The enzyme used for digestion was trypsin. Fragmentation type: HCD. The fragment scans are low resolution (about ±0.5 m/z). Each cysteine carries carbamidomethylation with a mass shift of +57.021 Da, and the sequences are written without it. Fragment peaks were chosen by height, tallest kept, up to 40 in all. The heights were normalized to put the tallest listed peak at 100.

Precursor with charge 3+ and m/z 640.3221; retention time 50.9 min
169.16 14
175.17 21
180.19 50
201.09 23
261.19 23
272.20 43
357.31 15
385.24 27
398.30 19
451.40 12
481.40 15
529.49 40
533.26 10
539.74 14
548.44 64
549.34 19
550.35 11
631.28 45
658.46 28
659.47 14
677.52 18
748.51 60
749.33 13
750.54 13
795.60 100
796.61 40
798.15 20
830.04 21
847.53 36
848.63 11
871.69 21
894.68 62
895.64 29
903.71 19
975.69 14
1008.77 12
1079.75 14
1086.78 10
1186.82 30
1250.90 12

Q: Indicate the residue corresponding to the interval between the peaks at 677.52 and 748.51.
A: The match is alanine (A): gap 70.99, residue mass 71.04.

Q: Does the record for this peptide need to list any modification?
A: Yes - oxidation on M2 and oxidation on M7.

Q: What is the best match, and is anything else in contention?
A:
* IM[Oxidation]SAIHM[Oxidation]QQVAEPYIR [99%]

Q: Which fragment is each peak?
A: y4 at 548.44; y15-H2O(2+) at 894.68; y6 at 748.51; y7 at 847.53; b2 at 261.19; y14(2+) at 830.04; y1 at 175.17; y15(2+) at 903.71; y4 isotope at 549.34; y5 at 677.52; y8 at 975.69; y6 isotope at 749.33; y3 at 451.40; y7 isotope at 848.63

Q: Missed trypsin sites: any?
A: There are none.